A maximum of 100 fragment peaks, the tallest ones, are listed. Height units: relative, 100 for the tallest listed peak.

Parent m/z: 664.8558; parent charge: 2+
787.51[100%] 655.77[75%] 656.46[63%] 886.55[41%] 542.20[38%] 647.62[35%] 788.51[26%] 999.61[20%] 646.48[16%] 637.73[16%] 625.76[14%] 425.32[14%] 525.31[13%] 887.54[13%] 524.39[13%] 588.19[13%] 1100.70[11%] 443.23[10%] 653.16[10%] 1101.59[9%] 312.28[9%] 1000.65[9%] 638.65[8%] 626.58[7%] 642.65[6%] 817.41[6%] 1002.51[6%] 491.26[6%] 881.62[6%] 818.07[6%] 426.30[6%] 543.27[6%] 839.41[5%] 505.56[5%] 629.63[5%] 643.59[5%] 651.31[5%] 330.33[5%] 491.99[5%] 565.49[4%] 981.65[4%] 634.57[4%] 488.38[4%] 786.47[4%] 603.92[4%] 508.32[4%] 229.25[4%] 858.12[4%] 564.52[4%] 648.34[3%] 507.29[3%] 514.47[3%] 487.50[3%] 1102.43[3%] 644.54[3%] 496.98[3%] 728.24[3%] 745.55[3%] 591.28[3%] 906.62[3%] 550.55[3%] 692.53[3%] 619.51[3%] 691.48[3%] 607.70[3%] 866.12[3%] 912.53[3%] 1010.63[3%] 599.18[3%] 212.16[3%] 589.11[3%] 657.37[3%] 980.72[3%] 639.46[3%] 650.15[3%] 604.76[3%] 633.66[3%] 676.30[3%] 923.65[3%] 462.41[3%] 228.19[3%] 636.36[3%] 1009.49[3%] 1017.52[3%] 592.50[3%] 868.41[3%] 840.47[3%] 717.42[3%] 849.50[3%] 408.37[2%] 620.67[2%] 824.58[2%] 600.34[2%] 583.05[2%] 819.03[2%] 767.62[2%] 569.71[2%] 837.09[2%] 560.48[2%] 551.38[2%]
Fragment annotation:
212.16 → b2-NH3
312.28 → b3-H2O
425.32 → b4-H2O
443.23 → b4
462.41 → y4
524.39 → b5-H2O
525.31 → b5-NH3
542.20 → b5
543.27 → b5 isotope
591.28 → y5
655.77 → precursor-H2O²⁺
787.51 → y7
788.51 → y7 isotope
849.50 → b8-H2O
886.55 → y8
887.54 → y8 isotope
981.65 → y9-H2O
999.61 → y9
1000.65 → y9 isotope
1100.70 → y10
1101.59 → y10 isotope
Best candidate: NNTLVPVEIDSK
Estimated probability: 99%
Other possibilities: n/a
Modified residues: none
Elemental formula: C57H97N15O21
Theoretical neutral mass: 1327.6983 Da
Precursor mass error: -1.0 ppm
Share of listed intensity explained: 50%
Backbone bonds with an ion: 6 of 11
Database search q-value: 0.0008
Precursor neutral mass: 1327.697 Da

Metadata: Species listed for the study: Bathymodiolus thermophilus and Bathymodiolus azoricus. Sample conditions: material: gill tissue. Digested with trypsin. Low-resolution MS/MS; allow 0.5 m/z on fragment masses.